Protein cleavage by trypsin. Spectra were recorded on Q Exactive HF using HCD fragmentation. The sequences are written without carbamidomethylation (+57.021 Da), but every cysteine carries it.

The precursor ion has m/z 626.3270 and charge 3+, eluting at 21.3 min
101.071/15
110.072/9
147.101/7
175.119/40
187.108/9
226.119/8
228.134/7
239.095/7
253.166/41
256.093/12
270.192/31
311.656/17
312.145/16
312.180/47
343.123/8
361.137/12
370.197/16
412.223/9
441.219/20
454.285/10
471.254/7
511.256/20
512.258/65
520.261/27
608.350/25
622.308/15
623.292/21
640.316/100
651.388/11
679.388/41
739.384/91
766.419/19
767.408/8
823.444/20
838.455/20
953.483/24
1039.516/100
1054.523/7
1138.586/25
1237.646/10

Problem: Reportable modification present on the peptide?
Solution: No reportable modification.

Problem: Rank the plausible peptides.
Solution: LRPSPGASGTDVVQAEHR
ID confidence: very high, 99%
Other candidates: none

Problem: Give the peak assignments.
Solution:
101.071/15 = Imm-Q
110.072/9 = Imm-H
147.101/7 = n/a
175.119/40 = y1
187.108/9 = n/a
226.119/8 = int(PGA)
228.134/7 = int(VQ)
239.095/7 = n/a
253.166/41 = b2-17
256.093/12 = n/a
270.192/31 = b2
311.656/17 = y5-18^2
312.145/16 = y5-17^2
312.180/47 = y2
343.123/8 = n/a
361.137/12 = int(SGTD)
370.197/16 = y6^2
412.223/9 = b9^2
441.219/20 = y3
454.285/10 = n/a
471.254/7 = n/a
511.256/20 = b11-18^2
512.258/65 = y4
520.261/27 = b11^2
608.350/25 = b6
622.308/15 = y5-18
623.292/21 = y5-17
640.316/100 = y5
651.388/11 = n/a
679.388/41 = b7
739.384/91 = y6
766.419/19 = b8
767.408/8 = n/a
823.444/20 = b9
838.455/20 = y7
953.483/24 = y8
1039.516/100 = b11
1054.523/7 = y9
1138.586/25 = b12
1237.646/10 = b13

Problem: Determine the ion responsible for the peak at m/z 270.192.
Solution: That's b2 at m/z 270.192, in other words the first 2 residues (LR), charge 1+.

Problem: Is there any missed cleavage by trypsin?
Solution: Zero.